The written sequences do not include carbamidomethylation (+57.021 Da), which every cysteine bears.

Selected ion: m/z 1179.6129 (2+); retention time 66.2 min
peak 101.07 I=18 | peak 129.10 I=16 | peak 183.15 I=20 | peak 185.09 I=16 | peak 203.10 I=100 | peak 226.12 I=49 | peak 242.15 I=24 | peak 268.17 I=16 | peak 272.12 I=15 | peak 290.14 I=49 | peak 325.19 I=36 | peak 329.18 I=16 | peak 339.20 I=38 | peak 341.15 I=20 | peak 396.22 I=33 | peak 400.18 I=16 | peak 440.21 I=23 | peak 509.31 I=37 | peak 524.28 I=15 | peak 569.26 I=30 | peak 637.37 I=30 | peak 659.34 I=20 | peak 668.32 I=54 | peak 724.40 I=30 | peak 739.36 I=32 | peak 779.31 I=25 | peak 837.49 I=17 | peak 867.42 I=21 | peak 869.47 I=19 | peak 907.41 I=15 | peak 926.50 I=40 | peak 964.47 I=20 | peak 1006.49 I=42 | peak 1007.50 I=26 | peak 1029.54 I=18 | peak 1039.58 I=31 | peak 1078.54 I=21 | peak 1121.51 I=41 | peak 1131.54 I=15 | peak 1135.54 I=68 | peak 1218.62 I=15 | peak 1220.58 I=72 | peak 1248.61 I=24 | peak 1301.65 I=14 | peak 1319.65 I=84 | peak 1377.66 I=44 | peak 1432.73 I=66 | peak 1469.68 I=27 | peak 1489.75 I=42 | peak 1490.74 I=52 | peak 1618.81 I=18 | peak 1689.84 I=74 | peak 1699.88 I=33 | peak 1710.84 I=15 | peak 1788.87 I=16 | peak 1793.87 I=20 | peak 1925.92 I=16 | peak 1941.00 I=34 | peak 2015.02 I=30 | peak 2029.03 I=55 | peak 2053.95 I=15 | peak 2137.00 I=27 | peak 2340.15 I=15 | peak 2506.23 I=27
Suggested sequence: DVGSYQEKVDVVLGPIQLQSPS
Estimated confidence: high
Modified residues: none
Precursor mass error: -0.1 ppm
Share of listed intensity explained: 47%
Bonds covered: 12 of 21
Species: Mus musculus
Precursor neutral mass: 2357.211 Da
Assignments: 203.10 [y2]; 290.14 [y3]; 659.34 [y6]; 869.47 [y8]; 926.50 [y9]; 1039.58 [y10]; 272.12 [b3]; 779.31 [b7]; 907.41 [b8]; 1006.49 [b9]; 1121.51 [b10]; 1220.58 [b11]; 1319.65 [b12]; 1432.73 [b13]; 1489.75 [b14]; 1699.88 [b16]; 185.09 [y2-18]; 400.18 [y4-18]; 341.15 [b4-18]; 1301.65 [b12-18]; 268.17 [internal-LGP]; 329.18 [internal-LQS]; 339.20 [internal-PIQ]; 396.22 [internal-GPIQ]; 101.07 [Imm-Q]; 1490.74 [b14 iso1]

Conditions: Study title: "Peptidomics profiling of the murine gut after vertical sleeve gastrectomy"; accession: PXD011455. Taxonomy: Mus musculus. Sample details: extract: 80% acetonitrile supernatant, HLB solid phase extraction, reduced and alkylated peptides. Undigested sample; no protease applied. Instrument = Q Exactive.